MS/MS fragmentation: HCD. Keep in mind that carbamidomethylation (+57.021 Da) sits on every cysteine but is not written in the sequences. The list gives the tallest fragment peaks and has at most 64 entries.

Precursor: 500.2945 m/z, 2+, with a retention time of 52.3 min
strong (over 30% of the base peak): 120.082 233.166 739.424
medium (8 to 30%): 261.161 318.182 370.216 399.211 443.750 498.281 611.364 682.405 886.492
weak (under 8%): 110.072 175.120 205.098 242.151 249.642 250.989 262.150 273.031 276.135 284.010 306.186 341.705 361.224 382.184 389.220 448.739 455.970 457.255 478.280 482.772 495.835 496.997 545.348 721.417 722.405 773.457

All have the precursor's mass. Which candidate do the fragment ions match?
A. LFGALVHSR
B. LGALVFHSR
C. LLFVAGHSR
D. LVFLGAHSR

The answer is LFGALVHSR, option A. Counting the matched b and y ions gives 16 for A, 6 for B, 5 for C and 5 for D.

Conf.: 99%
Assigned peaks:
110.072: imm. H
120.082: imm. F
175.120: y1
205.098: internal FG
233.166: a2
242.151: internal GAL
249.642: y4^2+
261.161: b2
262.150: y2
276.135: internal FGA
306.186: y5^2+
318.182: b3
341.705: y6^2+
361.224: a4
370.216: y7^2+
382.184: y3-NH3
389.220: b4
399.211: y3
443.750: y8^2+
498.281: y4
611.364: y5
682.405: y6
721.417: y7-H2O
739.424: y7
886.492: y8